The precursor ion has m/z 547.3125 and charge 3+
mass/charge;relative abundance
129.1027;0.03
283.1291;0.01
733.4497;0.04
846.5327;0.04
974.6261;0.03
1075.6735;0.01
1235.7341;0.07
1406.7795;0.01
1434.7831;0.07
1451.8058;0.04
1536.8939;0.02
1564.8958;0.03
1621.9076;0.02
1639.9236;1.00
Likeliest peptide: VRKERVVRPDSELG (possible, 60%)
Precursor neutral mass: 1638.916 Da
Explained peaks:
1235.7341,b10
1434.7831,b12-NH3
1451.8058,b12
1536.8939,a13
1564.8958,b13
1639.9236,prec

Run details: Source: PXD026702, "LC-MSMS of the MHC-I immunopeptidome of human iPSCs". Source species: Homo sapiens. Note that the peptides were measured with no protease digestion. Instrument used: Q Exactive HF.